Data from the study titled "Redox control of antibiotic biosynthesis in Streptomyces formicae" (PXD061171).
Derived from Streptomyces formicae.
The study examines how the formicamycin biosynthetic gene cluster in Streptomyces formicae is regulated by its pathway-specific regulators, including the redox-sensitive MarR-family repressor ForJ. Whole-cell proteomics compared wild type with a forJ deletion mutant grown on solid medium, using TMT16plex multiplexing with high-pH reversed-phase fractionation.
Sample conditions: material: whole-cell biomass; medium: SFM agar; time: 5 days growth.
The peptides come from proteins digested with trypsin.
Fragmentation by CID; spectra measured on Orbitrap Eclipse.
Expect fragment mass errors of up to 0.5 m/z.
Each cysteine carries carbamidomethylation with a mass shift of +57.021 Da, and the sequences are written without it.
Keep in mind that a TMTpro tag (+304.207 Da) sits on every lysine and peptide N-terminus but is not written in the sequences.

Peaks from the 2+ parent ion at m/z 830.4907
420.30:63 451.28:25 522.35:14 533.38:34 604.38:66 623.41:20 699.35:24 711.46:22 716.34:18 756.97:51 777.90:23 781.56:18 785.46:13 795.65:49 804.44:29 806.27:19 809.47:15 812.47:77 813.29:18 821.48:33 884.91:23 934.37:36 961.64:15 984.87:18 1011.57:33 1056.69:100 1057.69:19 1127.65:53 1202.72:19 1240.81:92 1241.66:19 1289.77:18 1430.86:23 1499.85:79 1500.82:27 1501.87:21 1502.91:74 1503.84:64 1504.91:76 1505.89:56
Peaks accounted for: y_7 699.35; y_8 +L 812.47; y_10 +PF 1056.69; y_11 +A 1127.65; y_12 +I 1240.81; b_1 +D 420.30; b_2 +I 533.38; b_3 +A 604.38; b_6 +PFL 961.64; b_9 +GLA 1202.72; b_10 +S 1289.77; precursor-H2O++ 821.48; y_8 isotope 813.29; y_10 isotope 1057.69; y_12 isotope 1241.66
First choice: DIAPFLGLASPVR
Confidence: 0.99
Mods: only the fixed ones; Formula: C71[13C]7H127N17[15N]2O20; Error: -0.7 ppm; Share of listed intensity explained: 43%; From protein: DNA alkylation repair enzyme (KY5_1031c, A0A291Q2V3); Residues: 44-56